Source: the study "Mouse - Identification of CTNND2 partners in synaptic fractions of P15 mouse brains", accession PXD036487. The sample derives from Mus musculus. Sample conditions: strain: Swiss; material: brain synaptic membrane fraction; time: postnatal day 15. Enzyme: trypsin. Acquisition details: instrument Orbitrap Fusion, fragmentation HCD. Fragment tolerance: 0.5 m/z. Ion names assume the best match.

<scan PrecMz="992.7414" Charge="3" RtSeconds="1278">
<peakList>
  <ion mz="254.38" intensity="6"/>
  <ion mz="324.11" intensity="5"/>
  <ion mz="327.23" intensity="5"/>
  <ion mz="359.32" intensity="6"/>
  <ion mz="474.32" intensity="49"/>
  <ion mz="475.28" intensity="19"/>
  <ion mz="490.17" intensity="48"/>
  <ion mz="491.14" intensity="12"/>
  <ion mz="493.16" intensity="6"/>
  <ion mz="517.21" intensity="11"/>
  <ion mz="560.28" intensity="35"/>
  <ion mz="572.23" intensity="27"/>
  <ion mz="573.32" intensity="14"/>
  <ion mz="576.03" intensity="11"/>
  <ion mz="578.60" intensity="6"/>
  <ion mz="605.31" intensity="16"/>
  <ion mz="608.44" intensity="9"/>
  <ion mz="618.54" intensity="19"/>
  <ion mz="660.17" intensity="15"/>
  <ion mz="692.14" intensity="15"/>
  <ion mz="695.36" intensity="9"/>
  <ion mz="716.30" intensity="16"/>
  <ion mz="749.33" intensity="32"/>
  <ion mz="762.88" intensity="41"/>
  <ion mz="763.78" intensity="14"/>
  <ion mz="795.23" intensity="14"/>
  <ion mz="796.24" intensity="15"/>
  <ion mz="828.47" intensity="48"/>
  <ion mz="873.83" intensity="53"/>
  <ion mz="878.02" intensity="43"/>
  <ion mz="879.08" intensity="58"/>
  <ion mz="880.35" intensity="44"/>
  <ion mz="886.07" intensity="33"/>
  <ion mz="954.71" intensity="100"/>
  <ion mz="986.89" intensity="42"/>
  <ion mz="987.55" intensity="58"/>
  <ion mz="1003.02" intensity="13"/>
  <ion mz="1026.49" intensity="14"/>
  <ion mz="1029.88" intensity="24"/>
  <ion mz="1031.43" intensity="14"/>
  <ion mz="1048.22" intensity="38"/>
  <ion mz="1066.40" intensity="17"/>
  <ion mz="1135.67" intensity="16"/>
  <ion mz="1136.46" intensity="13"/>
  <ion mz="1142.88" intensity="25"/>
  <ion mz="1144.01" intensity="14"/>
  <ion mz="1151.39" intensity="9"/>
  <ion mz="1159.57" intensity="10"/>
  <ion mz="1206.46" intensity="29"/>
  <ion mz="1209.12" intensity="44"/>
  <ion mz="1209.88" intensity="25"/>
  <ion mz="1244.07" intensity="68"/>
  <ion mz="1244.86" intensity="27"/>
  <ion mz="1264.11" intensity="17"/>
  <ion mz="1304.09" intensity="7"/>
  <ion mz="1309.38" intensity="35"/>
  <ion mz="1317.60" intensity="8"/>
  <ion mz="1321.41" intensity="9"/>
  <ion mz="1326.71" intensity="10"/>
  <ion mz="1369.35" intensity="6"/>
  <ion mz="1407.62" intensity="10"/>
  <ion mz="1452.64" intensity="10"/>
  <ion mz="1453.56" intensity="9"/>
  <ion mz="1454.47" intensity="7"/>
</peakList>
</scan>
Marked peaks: 359.32 (y3+), 490.17 (y4+), 491.14 (y4+ iso1), 560.28 (b5+), 605.31 (y5+), 692.14 (y6+), 762.88 (b15++), 795.23 (y15++), 796.24 (b7+), 828.47 (b16++), 873.83 (y26+++), 886.07 (b17++), 954.71 (y28+++), 986.89 (parent-H2O+++), 1031.43 (y10-NH3+), 1048.22 (y10+), 1135.67 (y11+), 1142.88 (b23++), 1159.57 (y23++), 1206.46 (y12+), 1209.12 (y24++), 1244.07 (b25++), 1309.38 (b26++), 1321.41 (y13+), 1369.35 (b14-H2O+), 1452.64 (y14+), 1453.56 (y14+ iso1)
Potential peptides: {"NRSSDVHSSGSSDAHMDASGPSDSDMPSR": 0.90}
Error: +0.6 ppm
Source protein: U2 snRNP-associated SURP motif-containing protein (U2surp, Q6NV83)
Position in protein: 16-44
Taxon: Mus musculus
Stretches of unproven order: R2-S3, S4-D5, S8-A14, G20-D23, P27-R29